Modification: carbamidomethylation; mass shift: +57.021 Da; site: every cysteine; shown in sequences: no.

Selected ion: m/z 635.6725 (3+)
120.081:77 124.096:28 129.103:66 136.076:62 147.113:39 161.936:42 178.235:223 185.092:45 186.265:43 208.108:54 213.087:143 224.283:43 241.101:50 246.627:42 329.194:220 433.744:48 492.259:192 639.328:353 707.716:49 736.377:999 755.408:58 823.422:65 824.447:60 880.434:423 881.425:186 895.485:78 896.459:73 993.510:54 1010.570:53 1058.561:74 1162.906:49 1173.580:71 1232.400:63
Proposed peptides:
1) QPNFKPSLLGSPFYPGR | 90%
Modifications: none
Elemental formula: C90H133N23O23
Precursor neutral mass: 1903.996 Da
Fragment ions: 329.194 (y3) | 492.259 (y4) | 246.627 (y4++) | 639.328 (y5) | 736.377 (y6) | 823.422 (y7) | 880.434 (y8) | 993.510 (y9) | 208.108 (b2-H2O) | 895.485 (b8-NH3) | 185.092 (int. PS) | 120.081 (imm F) | 136.076 (imm Y)

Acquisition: Organisms in this study: Spodoptera frugiperda and Trichoplusia ni. Experimental condition: strain: High Five; material: cells; extract: tryptic peptides, high pH reversed-phase prefractionated; method: MaxQuant Andromeda peak list, HCD FTMS. Enzymatic digestion was performed using trypsin. Where isotope peaks gave a fragment's charge, it was converted to its singly charged m/z.